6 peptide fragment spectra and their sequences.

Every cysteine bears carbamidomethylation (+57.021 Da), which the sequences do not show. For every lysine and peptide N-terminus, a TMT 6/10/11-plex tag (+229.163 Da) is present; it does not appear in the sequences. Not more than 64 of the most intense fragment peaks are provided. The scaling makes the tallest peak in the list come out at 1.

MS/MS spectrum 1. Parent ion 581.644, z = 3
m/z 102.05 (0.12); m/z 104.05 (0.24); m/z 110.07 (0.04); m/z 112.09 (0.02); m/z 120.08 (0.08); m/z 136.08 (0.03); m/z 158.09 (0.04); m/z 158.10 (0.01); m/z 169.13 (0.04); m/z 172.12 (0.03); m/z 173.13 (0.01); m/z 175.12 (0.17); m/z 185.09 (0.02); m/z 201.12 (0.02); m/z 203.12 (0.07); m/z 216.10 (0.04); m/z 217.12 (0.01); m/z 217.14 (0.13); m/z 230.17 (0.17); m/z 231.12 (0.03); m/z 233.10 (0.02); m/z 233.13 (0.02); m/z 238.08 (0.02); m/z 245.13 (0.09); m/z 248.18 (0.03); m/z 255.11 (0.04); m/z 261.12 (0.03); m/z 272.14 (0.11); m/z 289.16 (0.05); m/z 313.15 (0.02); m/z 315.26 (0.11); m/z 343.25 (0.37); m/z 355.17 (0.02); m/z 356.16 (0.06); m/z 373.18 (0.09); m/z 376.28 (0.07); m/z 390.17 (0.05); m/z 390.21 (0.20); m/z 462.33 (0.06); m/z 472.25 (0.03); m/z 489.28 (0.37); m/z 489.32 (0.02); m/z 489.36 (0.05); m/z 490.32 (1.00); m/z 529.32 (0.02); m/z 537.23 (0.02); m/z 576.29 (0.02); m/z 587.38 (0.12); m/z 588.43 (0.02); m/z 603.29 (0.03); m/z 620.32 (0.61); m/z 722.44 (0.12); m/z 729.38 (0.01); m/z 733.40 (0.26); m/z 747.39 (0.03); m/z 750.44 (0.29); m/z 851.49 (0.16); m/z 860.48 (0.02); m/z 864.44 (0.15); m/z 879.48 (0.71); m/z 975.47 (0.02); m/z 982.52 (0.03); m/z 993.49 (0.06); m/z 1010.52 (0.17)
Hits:
#1 IFPYEMLMVTNR (confidence 99%)
Modified residues: only the fixed ones
Protein: Actin-binding LIM protein 1 (ABLIM1, O14639)
Position in protein: 715-726
Species: Homo sapiens
Assigned peaks: 490.32 b(2), 879.48 b(5), 620.32 y(5), 343.25 b(1), 489.28 y(4), 750.44 b(4), 733.40 y(6), 104.05 imm M, 390.21 y(3), 230.17 whole tag, 1010.52 b(6), 175.12 y(1), 851.49 a(5), 864.44 y(7), 217.14 ML-CO internal, 587.38 b(3), 102.05 imm E, 722.44 a(4), 315.26 a(1), 272.14 y(2)-NH3, 373.18 y(3)-NH3, 245.13 ML internal, 120.08 imm F, 203.12 MV-CO internal, 993.49 y(8), 462.33 a(2), 390.17 PYE internal, 289.16 y(2), 158.09 y(1)-NH3, 216.10 TN internal, 231.12 MV internal, 136.08 imm Y, 982.52 a(6), 472.25 y(4)-NH3, 603.29 y(5)-NH3, 261.12 PY internal, 233.13 PY-CO internal, 537.23 FPYE internal, 975.47 y(8)-H2O, 201.12 VT internal, 112.09 imm R-NH3, 173.13 VT-CO internal

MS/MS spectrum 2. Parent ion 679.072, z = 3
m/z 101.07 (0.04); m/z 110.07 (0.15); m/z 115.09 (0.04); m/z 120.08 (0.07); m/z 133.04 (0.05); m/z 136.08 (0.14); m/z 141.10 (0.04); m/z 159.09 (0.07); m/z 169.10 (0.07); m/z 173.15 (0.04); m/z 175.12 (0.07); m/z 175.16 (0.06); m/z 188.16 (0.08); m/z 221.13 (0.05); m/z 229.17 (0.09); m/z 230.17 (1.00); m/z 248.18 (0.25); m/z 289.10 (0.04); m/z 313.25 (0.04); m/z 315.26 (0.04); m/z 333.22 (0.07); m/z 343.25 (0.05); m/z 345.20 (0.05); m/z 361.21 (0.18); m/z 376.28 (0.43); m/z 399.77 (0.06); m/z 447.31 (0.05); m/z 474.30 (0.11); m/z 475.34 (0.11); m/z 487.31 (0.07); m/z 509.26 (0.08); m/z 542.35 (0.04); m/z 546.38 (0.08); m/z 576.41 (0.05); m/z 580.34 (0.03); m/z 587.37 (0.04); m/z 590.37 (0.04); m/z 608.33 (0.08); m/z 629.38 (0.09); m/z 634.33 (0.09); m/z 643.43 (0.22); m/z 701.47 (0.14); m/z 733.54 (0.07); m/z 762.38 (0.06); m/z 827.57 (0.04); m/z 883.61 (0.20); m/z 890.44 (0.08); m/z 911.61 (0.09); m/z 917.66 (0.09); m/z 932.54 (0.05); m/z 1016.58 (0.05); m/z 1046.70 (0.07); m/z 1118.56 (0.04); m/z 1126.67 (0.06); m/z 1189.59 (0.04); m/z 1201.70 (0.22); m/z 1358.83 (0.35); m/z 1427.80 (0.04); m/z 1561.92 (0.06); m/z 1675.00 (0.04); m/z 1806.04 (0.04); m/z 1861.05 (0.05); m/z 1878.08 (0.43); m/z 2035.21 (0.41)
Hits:
#1 MICQQVEAIKK (confidence 99%)
Modified residues: only the fixed ones
Assigned peaks: 230.17 whole tag, 376.28 y(1), 2035.21 prec, 361.21 b(1), 474.30 b(2), 917.66 y(4), 634.33 b(3), 890.44 b(5), 733.54 y(2), 1046.70 y(5), 333.22 a(1), 762.38 b(4), 1561.92 y(9), 133.04 imm C(cam), 1189.59 b(8), 101.07 imm Q, 1118.56 b(7), 1675.00 y(10)

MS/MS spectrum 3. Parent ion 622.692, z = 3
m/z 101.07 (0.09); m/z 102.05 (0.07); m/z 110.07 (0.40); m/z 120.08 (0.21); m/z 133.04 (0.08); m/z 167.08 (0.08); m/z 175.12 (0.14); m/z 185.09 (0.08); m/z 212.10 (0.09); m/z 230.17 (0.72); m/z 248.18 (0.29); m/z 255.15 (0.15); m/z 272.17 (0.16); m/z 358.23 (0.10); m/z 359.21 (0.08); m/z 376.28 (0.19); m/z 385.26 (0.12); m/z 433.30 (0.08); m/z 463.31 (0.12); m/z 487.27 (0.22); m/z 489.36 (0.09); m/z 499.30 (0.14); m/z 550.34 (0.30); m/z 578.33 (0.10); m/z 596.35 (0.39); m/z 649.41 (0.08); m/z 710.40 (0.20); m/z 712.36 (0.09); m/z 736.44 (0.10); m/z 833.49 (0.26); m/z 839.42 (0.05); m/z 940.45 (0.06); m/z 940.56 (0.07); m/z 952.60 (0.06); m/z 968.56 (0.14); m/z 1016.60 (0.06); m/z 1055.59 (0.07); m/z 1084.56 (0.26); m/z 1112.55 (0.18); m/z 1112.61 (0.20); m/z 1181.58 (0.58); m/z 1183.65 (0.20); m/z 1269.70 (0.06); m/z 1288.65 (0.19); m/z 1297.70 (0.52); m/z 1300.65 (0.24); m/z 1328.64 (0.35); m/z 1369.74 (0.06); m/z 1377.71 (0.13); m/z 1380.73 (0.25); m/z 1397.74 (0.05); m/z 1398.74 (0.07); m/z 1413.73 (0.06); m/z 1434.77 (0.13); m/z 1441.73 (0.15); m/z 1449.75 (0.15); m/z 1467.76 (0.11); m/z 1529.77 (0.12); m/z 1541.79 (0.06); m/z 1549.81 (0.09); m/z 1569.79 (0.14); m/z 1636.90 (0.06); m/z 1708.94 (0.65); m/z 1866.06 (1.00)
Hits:
#1 EVAESCKDIK (confidence 90%)
Modified residues: only the fixed ones
Protein: Isocitrate dehydrogenase [NAD] subunit alpha, mitochondrial (IDH3A, P50213)
Position in protein: 217-226
Species: Homo sapiens
Assigned peaks: 1866.06 prec, 230.17 whole tag, 596.35 y(6)-NH3++, 376.28 y(1), 1377.71 b(8), 489.36 y(2), 359.21 b(1), 133.04 imm C(cam), 102.05 imm E

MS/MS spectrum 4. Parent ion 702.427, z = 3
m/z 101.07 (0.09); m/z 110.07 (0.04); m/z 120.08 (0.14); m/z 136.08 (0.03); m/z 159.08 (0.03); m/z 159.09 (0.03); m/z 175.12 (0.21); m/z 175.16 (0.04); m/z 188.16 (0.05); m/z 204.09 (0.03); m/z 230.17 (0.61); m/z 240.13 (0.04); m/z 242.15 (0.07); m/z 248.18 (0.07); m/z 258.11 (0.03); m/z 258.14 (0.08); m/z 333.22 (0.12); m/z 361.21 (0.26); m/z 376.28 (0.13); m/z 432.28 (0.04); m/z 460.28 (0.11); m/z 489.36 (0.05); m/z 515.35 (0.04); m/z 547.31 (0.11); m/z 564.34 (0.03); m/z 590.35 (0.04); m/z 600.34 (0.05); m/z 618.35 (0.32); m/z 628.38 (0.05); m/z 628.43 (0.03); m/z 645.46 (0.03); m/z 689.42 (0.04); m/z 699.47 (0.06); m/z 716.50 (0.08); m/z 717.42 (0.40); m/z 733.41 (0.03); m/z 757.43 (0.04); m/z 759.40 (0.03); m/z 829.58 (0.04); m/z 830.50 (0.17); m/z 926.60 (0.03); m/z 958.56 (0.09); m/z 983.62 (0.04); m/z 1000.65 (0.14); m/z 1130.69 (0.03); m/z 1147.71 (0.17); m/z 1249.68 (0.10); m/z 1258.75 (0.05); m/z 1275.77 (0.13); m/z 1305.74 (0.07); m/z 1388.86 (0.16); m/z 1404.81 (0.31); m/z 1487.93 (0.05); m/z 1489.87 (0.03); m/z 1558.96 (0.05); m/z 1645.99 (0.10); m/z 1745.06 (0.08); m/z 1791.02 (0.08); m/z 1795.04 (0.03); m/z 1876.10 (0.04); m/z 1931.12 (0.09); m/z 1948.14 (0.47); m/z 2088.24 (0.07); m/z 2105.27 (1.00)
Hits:
#1 MVSAVLQFGNIALKR (confidence 99%)
Modified residues: only the fixed ones
Protein: Myosin-14 (MYH14, Q7Z406)
Position in protein: 368-382
Species: Homo sapiens
Assigned peaks: 2105.27 prec, 230.17 whole tag, 717.42 b(5), 618.35 b(4), 361.21 b(1), 175.12 y(1), 1147.71 y(8), 830.50 b(6), 1388.86 y(10), 120.08 imm F, 1000.65 y(7), 1275.77 y(9), 333.22 a(1), 460.28 b(2), 547.31 b(3), 1645.99 y(13), 101.07 imm Q, 958.56 b(7), 258.14 VSA internal, 716.50 y(4), 1745.06 y(14), 242.15 LQ internal, 699.47 y(4)-NH3, 1487.93 y(11), 600.34 b(4)-H2O, 1258.75 y(9)-NH3, 1558.96 y(12), 240.13 VSA-H2O internal, 829.58 y(5), 432.28 a(2), 590.35 a(4), 983.62 y(7)-NH3, 515.35 y(2)-NH3, 689.42 a(5), 926.60 y(6)-NH3, 628.43 y(3)-NH3, 1130.69 y(8)-NH3, 159.08 SA internal, 645.46 y(3)

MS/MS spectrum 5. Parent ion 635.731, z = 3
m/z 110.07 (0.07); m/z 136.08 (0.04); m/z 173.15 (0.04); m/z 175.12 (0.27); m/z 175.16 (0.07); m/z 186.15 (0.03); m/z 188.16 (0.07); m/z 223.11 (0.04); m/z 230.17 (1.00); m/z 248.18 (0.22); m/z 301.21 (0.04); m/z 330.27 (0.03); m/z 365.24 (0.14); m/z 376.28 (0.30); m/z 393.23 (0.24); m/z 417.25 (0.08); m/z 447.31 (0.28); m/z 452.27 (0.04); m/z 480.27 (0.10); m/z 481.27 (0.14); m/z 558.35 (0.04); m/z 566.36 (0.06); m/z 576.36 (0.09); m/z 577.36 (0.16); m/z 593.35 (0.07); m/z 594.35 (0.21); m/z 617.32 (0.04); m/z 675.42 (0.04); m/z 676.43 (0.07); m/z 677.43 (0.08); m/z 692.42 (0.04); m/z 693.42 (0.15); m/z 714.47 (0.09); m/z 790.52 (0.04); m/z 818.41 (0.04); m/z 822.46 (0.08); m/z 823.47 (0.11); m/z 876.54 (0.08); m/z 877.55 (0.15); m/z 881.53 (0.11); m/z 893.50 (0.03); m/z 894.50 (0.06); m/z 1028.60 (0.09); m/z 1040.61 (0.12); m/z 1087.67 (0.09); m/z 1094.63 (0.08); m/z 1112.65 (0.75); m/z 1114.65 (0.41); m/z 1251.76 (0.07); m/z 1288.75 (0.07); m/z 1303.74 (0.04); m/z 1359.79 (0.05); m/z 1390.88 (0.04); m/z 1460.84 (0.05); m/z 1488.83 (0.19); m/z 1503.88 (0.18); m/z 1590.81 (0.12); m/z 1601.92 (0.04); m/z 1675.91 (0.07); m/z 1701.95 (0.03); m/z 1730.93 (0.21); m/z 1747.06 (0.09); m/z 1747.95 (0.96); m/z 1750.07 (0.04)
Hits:
#1 AVDGYVKPQIK (confidence 90%)
Modified residues: only the fixed ones
Assigned peaks: 230.17 whole tag, 376.28 y(1), 714.47 y(4), 1390.88 y(8), 301.21 b(1), 136.08 imm Y

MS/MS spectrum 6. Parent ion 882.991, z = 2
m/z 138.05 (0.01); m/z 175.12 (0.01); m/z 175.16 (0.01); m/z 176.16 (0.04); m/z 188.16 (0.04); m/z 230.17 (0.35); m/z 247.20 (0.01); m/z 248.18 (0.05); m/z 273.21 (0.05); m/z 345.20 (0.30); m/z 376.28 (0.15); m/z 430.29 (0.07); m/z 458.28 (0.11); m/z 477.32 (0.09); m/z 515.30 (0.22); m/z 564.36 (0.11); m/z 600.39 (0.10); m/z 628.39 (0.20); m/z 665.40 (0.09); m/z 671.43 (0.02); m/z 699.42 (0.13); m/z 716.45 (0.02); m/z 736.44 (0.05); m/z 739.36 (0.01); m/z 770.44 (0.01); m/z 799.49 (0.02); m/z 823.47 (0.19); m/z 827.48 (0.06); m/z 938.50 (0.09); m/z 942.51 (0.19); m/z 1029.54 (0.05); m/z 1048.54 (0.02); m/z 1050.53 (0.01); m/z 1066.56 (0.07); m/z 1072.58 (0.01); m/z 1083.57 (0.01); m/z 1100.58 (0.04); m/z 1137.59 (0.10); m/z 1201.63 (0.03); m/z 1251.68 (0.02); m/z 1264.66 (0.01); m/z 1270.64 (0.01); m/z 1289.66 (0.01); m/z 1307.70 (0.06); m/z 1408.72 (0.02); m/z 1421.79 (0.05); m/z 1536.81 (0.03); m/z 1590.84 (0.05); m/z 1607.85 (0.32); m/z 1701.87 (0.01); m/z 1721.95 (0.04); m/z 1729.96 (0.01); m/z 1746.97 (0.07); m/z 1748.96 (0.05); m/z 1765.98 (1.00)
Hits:
#1 DLGLAQDSATSTK (confidence 99%)
Modified residues: only the fixed ones
Protein: 3-hydroxyisobutyrate dehydrogenase, mitochondrial (HIBADH, P31937)
Position in protein: 285-297
Species: Homo sapiens
Assigned peaks: 230.17 whole tag, 345.20 b(1), 515.30 b(3), 628.39 b(4), 942.51 b(7), 823.47 y(6), 376.28 y(1), 699.42 b(5), 564.36 y(3), 458.28 b(2), 1137.59 y(9), 600.39 a(4), 938.50 y(7), 477.32 y(2), 665.40 y(4), 1066.56 y(8), 430.29 a(2), 827.48 b(6), 1307.70 y(11), 736.44 y(5), 1029.54 b(8), 1100.58 b(9), 1201.63 b(10), 671.43 a(5), 799.49 a(6), 1048.54 y(8)-H2O, 1270.64 b(11)-H2O, 1072.58 a(9)

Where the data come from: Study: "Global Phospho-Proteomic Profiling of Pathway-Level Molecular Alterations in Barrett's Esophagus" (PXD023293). The sample was prepared from Homo sapiens. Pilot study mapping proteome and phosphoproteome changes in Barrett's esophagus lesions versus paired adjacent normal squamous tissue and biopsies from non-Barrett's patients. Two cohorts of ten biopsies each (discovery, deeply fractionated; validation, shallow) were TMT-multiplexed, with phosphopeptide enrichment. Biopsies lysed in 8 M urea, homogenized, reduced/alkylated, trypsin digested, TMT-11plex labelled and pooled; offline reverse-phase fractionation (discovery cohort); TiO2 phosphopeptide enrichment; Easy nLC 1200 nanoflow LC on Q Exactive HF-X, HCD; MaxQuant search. Proteolytic enzyme: trypsin. Instrument = Q Exactive HF-X. Fragments with a clear isotope pattern were recalculated as singly charged ions.